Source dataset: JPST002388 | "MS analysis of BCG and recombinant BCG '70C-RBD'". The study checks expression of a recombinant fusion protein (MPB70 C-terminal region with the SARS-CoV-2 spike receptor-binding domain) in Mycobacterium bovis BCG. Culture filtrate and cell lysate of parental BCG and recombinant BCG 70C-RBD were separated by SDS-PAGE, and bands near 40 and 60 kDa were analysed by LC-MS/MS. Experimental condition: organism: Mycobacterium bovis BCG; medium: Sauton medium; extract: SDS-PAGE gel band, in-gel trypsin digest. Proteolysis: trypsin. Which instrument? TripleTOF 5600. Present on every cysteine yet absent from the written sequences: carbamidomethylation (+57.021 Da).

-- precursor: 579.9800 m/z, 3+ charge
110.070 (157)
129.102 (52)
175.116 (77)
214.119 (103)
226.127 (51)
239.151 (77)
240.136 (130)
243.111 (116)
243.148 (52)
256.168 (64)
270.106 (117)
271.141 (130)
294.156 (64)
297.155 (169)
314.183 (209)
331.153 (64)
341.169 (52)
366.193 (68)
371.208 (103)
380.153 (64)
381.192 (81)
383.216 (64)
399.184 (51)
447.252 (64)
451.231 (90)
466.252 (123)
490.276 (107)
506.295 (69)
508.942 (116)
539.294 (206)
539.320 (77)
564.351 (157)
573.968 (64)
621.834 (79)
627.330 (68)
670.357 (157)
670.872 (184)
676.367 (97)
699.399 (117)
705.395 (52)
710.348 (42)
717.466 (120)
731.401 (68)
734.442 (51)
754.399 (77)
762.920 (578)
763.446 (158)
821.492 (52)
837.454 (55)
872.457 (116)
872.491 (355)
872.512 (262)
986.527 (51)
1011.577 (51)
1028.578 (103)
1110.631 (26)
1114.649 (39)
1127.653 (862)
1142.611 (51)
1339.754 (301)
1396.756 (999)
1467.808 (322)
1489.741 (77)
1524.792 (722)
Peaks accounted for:
| m/z | ion |
|---|---|
| 110.070 | imm(H) |
| 175.116 | y1 |
| 214.119 | b3 |
| 271.141 | b4 |
| 294.156 | int. VHG |
| 366.193 | y3-17 |
| 381.192 | b6-18 |
| 383.216 | y3 |
| 490.276 | int. PVHGV |
| 508.942 | y15^3+ |
| 539.294 | y5 |
| 573.968 | parent-18^3+ |
| 621.834 | y11^2+ |
| 670.357 | y12^2+ |
| 676.367 | y6 |
| 710.348 | b9 |
| 754.399 | y15-17^2+ |
| 762.920 | y15^2+ |
| 872.491 | y8 |
| 1011.577 | y9-17 |
| 1028.578 | y9 |
| 1110.631 | y10-17 |
| 1127.653 | y10 |
| 1339.754 | y12 |
| 1396.756 | y13 |
| 1467.808 | y14 |
| 1524.792 | y15 |
First choice: GGVGAGPDVRPVHGVHAR (prob. 0.99)
Modified residues: none
Chemical formula: C74H120N28O21
Bonds covered: 12 of 17
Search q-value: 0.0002
Precursor neutral mass: 1736.918 Da